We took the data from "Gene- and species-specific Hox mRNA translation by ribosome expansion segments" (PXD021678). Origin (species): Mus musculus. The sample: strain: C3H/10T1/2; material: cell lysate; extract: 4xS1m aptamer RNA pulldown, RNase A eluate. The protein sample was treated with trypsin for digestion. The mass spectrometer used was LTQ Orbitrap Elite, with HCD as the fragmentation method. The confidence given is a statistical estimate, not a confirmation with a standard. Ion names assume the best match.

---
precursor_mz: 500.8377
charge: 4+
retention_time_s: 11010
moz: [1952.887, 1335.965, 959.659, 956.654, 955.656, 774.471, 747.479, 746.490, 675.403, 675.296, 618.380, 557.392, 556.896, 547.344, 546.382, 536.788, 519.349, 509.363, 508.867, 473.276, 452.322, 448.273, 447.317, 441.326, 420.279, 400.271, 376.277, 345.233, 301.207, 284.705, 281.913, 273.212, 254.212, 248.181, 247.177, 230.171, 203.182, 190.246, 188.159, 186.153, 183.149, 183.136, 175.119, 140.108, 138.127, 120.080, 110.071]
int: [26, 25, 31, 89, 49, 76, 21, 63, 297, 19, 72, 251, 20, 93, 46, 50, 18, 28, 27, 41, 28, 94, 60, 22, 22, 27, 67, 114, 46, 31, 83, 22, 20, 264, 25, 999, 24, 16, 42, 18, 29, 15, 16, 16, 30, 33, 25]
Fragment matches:
- 376.277: y1 +K(+229.16)
- 447.317: y2 +A
- 546.382: y3 +V
- 452.322: y4²⁺ +K(+229.16)
- 508.867: y5²⁺ +L
- 557.392: y6²⁺ +P
- 301.207: b1 +(+229.16)-A
- 448.273: b2 +F
- 547.344: b3 +V
- 618.380: b4 +A
- 675.403: b5 +G
- 774.471: b6 +V
- 273.212: a1
- 420.279: a2
- 519.349: a3
- 120.080: F immonium
- 230.171: cleaved tag
ID: (+229.16)-AFVAGVLPLK(+229.16)VAK(+229.16)
Posterior probability: 99%
Other contenders: n/a
Modified residues: a TMT 6/10/11-plex tag on the N-terminus, a TMT 6/10/11-plex tag on K10 and a TMT 6/10/11-plex tag on K13 | Matched intensity: 64% | Protein's organism: Mus musculus | Measured neutral mass: 1999.322 Da | Order not shown by the fragments: none